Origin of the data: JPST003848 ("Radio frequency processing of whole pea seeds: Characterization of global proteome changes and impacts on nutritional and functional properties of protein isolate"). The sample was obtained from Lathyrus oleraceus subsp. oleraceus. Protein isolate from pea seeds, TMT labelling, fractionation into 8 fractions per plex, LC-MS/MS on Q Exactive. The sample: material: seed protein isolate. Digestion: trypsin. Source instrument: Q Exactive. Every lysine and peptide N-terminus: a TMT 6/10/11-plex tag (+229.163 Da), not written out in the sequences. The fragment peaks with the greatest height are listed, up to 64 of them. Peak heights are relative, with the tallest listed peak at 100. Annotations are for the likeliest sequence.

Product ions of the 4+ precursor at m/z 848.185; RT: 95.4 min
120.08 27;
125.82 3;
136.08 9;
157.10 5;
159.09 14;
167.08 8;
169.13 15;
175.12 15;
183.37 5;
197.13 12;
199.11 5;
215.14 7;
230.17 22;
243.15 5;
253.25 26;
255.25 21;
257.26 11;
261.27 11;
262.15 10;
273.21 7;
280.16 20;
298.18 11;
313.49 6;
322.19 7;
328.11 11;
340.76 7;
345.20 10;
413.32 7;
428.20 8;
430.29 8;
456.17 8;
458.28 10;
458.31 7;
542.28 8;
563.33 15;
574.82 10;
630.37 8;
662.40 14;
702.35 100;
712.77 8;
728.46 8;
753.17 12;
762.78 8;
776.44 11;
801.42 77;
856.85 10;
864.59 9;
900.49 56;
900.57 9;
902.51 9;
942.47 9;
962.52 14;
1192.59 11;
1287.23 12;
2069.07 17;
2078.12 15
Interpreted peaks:
175.12 y1
322.19 y2
563.33 y4
662.40 y5
776.44 y6
962.52 y7
345.20 b1
458.28 b2
702.35 b4
801.42 b5
900.49 b6
430.29 a2
169.13 internal PV-CO
197.13 internal PV
199.11 internal TP
215.14 internal IT
280.16 internal PVT-H2O
298.18 internal PVT
328.11 internal PDD
456.17 internal PDDQ
120.08 immonium F
159.09 immonium W
230.17 cleaved tag
Assignment: DLEDVVITPSPVTFPDDQETWNVQLFR
P(correct): 90%
Elemental formula: C151[13C]4H234N35[15N]O49 | Theoretical neutral mass: 3388.7030 Da | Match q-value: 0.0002 | Protein's organism: Pisum sativum | Precursor neutral mass: 3388.711 Da